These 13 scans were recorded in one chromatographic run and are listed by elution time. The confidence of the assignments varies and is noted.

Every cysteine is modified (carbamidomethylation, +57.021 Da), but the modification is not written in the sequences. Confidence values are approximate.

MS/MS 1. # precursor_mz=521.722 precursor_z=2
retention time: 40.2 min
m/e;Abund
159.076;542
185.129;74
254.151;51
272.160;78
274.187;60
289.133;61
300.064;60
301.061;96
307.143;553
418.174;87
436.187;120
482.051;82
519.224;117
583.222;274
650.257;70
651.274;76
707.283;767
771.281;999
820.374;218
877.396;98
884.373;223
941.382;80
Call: TGLGMM(ox)ECK (90%) / TGLGM(ox)MECK (5%)
The doubt is over which residue is modified.
Elemental formula: C40H71N11O15S3
Share of listed intensity explained: 84%
Backbone bonds with an ion: 6 of 8
Labelled peaks, taking the likeliest candidate: 159.076 (b2), 254.151 (b3-H2O), 272.160 (b3), 289.133 (y2-H2O), 307.143 (y2), 418.174 (y3-H2O), 436.187 (y3), 519.224 (y4-CH4SO), 583.222 (y4), 650.257 (y5-CH4SO), 707.283 (y6-CH4SO), 771.281 (y6), 884.373 (y7), 941.382 (y8)

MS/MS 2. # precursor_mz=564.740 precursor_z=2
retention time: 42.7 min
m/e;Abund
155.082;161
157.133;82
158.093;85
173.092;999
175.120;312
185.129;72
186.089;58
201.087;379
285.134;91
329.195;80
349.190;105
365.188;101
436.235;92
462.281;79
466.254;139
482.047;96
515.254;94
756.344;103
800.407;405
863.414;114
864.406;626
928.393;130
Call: AEGDM(ox)M(ox)LAMK (65%) / AEGDM(ox)MLAM(ox)K (15%) / AEGDMM(ox)LAM(ox)K (10%)
The doubt is over which residue is modified.
Labelled peaks, taking the likeliest candidate: 157.133 (int LA-CO), 173.092 (a2), 185.129 (int LA), 201.087 (b2), 349.190 (y3), 756.344 (y6), 928.393 (y8)

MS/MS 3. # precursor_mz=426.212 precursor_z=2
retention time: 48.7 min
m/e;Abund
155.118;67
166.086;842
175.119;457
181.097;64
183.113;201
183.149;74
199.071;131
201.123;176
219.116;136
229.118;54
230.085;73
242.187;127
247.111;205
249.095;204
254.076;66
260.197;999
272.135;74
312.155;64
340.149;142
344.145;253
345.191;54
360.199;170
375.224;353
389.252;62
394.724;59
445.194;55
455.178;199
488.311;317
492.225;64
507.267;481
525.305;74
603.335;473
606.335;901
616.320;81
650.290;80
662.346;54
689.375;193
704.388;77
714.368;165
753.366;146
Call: M(ox)TDLDLK (99%)
Elemental formula: C35H62N8O14S
Share of listed intensity explained: 34%
Backbone bonds with an ion: 5 of 6
Labelled peaks: 242.187 (y2-H2O), 249.095 (b2), 260.197 (y2), 344.145 (int DLD), 375.224 (y3), 445.194 (int TDLD), 488.311 (y4), 603.335 (y5), 704.388 (y6)

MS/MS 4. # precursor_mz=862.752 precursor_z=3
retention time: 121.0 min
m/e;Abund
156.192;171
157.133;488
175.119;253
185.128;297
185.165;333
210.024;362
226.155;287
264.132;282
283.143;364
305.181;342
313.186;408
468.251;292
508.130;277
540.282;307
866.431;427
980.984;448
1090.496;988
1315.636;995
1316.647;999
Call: AIQYDTYGVM(ox)LPKPEASSEVSER (90%)
Elemental formula: C112H176N28O40S
Share of listed intensity explained: 62%
Backbone bonds with an ion: 6 of 22
Labelled peaks: 157.133 (a2), 175.119 (y1), 185.128 (b2), 226.155 (int PK), 313.186 (b3), 866.431 (y16++), 1090.496 (y10), 1315.636 (y12), 1316.647 (y12 13C)

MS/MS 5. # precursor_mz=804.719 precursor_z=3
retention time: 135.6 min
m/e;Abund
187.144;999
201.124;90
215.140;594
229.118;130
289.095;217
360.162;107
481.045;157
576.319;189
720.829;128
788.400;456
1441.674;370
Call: TLLDLCQQPDAMTHPDGMQIK (60%)
Labelled peaks: 187.144 (a2), 201.124 (int LD-CO), 215.140 (b2), 229.118 (int LD), 289.095 (int CQ), 576.319 (y5), 720.829 (y13++), 788.400 (y7)

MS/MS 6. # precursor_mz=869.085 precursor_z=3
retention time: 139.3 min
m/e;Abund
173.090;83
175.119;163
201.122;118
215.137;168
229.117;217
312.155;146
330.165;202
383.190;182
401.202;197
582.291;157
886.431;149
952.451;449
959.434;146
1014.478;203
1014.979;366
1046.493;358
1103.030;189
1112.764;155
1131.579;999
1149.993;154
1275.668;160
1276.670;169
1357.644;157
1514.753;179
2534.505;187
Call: IDTAISSM(ox)AWGTSHPGTESMVAALR (90%)
Elemental formula: C110H177N31O38S2
Share of listed intensity explained: 61%
Backbone bonds with an ion: 6 of 24
Labelled peaks: 173.090 (int TA), 175.119 (y1), 201.122 (a2), 229.117 (b2), 312.155 (b3-H2O), 330.165 (b3), 383.190 (b4-H2O), 401.202 (b4), 1014.478 (y20-CH4SO++), 1014.979 (y20-CH4SO++ 13C), 1046.493 (y20++), 1103.030 (y21++), 1131.579 (y11)

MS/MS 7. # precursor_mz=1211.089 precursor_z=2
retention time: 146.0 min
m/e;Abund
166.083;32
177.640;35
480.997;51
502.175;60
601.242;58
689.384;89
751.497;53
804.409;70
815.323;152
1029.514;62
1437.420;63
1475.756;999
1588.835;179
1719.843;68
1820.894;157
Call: GDEAEVTMIPSTTATLDLETAQK (90%)
Elemental formula: C101H169N25O41S
Share of listed intensity explained: 76%
Backbone bonds with an ion: 6 of 22
Labelled peaks: 502.175 (b5), 601.242 (b6), 689.384 (y6), 804.409 (y7), 815.323 (b8-H2O), 1475.756 (y14), 1588.835 (y15)

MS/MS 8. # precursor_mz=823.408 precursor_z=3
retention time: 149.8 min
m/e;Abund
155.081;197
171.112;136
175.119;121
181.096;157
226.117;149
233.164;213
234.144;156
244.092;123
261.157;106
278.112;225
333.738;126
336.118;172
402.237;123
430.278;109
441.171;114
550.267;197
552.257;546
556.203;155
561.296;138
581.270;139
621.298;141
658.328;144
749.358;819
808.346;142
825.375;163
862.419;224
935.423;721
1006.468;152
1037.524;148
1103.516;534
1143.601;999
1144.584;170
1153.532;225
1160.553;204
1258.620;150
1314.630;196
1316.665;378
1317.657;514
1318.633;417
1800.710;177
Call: AVYNYDVVILGTGPAGEGAAMNASK (90%)
Elemental formula: C108H170N28O36S
Share of listed intensity explained: 49%
Backbone bonds with an ion: 11 of 24
Labelled peaks: 155.081 (int GP), 171.112 (b2), 226.117 (int GPA), 234.144 (y2), 244.092 (int GEG), 278.112 (int YN), 550.267 (y5), 552.257 (y12++), 556.203 (int YNYD), 621.298 (y6), 749.358 (y8), 808.346 (b7-NH3), 825.375 (b7), 935.423 (y10), 1006.468 (y11), 1037.524 (b9), 1103.516 (y12), 1160.553 (y13)

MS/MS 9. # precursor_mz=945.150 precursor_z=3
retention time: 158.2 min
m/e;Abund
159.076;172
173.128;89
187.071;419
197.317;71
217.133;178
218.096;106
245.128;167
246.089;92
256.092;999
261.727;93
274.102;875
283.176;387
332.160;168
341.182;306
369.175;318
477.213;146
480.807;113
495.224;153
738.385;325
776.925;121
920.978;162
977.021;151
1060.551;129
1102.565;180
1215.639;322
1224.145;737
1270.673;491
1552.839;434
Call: DASIPFSYLGTEPGKPIGYSHDLQLK (90%)
Elemental formula: C130H197N31O40
Share of listed intensity explained: 75%
Backbone bonds with an ion: 7 of 25
Labelled peaks: 159.076 (a2), 187.071 (b2), 217.133 (int PF-CO), 245.128 (int PF), 256.092 (b3-H2O), 274.102 (b3), 283.176 (int PGK), 332.160 (int PFS), 369.175 (b4-H2O), 495.224 (int PFSY), 776.925 (y14++), 977.021 (y18++), 1060.551 (y9), 1224.145 (y22++), 1270.673 (y11), 1552.839 (y14)

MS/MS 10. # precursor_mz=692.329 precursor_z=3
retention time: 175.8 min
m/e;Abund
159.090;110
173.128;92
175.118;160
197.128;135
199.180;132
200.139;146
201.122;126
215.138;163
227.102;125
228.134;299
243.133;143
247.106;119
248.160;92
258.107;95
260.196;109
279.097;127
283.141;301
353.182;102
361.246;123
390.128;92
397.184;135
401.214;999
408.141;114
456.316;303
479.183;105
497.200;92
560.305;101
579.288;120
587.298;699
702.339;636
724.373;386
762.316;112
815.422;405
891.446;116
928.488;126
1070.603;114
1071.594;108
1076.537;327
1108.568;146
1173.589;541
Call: EYDYFAIPGQNEWTLTK (90%)
Elemental formula: C97H135N21O30
Share of listed intensity explained: 32%
Backbone bonds with an ion: 6 of 16
Labelled peaks: 159.090 (W immonium), 248.160 (y2), 283.141 (int PGQ), 361.246 (y3), 390.128 (b3-H2O), 397.184 (int PGQN), 408.141 (b3), 497.200 (int DYFA), 587.298 (y10++), 891.446 (y7), 1076.537 (y9), 1173.589 (y10)

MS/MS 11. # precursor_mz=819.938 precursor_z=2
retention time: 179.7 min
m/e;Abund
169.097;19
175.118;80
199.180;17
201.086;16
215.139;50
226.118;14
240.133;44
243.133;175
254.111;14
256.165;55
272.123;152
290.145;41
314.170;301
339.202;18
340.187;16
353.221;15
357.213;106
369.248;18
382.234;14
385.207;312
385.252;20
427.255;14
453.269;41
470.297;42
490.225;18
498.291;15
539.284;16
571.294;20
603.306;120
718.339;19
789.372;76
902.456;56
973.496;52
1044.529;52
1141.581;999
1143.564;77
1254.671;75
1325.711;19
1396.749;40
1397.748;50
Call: IEAALPAALADLAEDR (99%)
Elemental formula: C71H119N19O25
Share of listed intensity explained: 92%
Backbone bonds with an ion: 13 of 15
Labelled peaks: 169.097 (int PA), 175.118 (y1), 201.086 (int EA), 215.139 (a2), 240.133 (int PAA), 243.133 (b2), 254.111 (int EAA-H2O), 256.165 (int AAL), 272.123 (int EAA), 290.145 (y2), 314.170 (b3), 357.213 (a4), 385.207 (b4), 470.297 (a5), 490.225 (y4), 498.291 (b5), 539.284 (int PAALAD), 571.294 (y11++), 603.306 (y5), 718.339 (y6), 789.372 (y7), 902.456 (y8), 973.496 (y9), 1044.529 (y10), 1141.581 (y11), 1254.671 (y12), 1325.711 (y13), 1396.749 (y14), 1397.748 (y14 13C)

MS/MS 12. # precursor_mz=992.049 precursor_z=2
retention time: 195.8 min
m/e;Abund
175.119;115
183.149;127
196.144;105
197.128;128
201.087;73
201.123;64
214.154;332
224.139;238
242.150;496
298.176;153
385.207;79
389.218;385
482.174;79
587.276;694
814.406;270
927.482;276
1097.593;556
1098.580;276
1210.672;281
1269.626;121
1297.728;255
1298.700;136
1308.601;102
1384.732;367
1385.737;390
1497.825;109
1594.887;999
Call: QLFPLSSIGLLNLPGEER (99%)
Elemental formula: C90H147N23O27
Share of listed intensity explained: 84%
Backbone bonds with an ion: 11 of 17
Labelled peaks: 175.119 (y1), 201.123 (int LS), 214.154 (a2), 224.139 (b2-H2O), 242.150 (b2), 298.176 (int PLS), 385.207 (int PLSS), 389.218 (b3), 587.276 (y5), 814.406 (y7), 927.482 (y8), 1097.593 (y10), 1210.672 (y11), 1297.728 (y12), 1384.732 (y13), 1385.737 (y13 13C), 1497.825 (y14), 1594.887 (y15)

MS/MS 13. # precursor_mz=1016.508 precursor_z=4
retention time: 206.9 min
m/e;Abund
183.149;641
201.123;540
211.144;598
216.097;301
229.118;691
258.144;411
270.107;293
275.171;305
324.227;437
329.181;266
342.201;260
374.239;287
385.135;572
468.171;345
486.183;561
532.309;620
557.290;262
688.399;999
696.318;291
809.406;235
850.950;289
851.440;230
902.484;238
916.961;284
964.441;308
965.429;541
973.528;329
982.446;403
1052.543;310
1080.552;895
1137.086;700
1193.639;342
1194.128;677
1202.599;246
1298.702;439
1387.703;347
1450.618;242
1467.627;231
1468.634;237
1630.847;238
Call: DLLNTYDFPGDDTPIIIGSALMALEGKDDNGIGVSAVQK (90%)
Elemental formula: C178H284N44O62S
Share of listed intensity explained: 81%
Backbone bonds with an ion: 15 of 38
Labelled peaks: 183.149 (int PI-CO), 201.123 (a2), 211.144 (int PI), 216.097 (int NT), 229.118 (b2), 258.144 (y2-NH3), 270.107 (int PGD), 275.171 (y2), 324.227 (int PII), 329.181 (int LNT), 342.201 (b3), 374.239 (y3), 385.135 (int PGDD), 486.183 (int PGDDT), 532.309 (y5), 557.290 (b5), 688.399 (y7), 850.950 (y17++), 964.441 (b8-H2O), 965.429 (b8-NH3), 982.446 (b8), 1080.552 (y22++), 1137.086 (y23++), 1193.639 (y24++), 1202.599 (y12), 1298.702 (y26++), 1387.703 (y14), 1450.618 (b13-NH3), 1467.627 (b13), 1468.634 (b13 13C)

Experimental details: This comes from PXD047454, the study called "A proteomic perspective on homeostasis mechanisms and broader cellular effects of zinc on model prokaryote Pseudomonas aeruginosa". Sample from Pseudomonas aeruginosa PAO1. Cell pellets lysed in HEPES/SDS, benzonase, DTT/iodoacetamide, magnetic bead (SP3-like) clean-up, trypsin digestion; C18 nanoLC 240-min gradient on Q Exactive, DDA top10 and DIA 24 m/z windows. The proteins underwent trypsin digestion. MS/MS acquired on Q Exactive.